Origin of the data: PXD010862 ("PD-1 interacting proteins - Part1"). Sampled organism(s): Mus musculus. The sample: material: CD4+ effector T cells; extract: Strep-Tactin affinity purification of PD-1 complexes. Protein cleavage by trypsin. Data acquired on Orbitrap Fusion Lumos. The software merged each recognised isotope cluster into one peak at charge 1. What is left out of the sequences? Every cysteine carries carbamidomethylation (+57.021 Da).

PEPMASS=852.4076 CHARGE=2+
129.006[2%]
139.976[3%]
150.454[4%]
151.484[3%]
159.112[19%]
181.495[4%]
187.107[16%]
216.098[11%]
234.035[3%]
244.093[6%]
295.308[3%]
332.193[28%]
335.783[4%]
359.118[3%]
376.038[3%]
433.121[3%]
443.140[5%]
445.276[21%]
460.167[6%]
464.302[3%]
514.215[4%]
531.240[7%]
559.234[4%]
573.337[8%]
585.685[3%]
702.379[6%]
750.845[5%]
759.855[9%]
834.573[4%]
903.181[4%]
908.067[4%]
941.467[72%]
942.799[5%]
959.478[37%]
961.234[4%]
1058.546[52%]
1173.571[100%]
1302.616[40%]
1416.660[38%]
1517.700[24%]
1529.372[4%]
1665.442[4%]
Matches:
#1 SVTNEDVT(fo)QEQLGGAK, fairly high
PTMs: formylation on T8
Matched intensity: 86%
Cleavages seen: 10 of 15
Observed mass: 1702.801 Da
Residues whose order the peaks leave open: S1-V2, T8-Q9, G13-K16
Explained peaks: y4 at 332.19, y5 at 445.28, y6 at 573.34, y7 at 702.38, y9 at 959.48, y10 at 1058.55, y11 at 1173.57, y12 at 1302.62, y13 at 1416.66, y14 at 1517.70, b2 at 187.11, b5 at 531.24, y9-H2O at 941.47, y14-NH3++ at 750.85, b5-NH3 at 514.22, a2 at 159.11, internal-TN at 216.10, internal-NE at 244.09, internal-NED at 359.12, internal-TNED at 460.17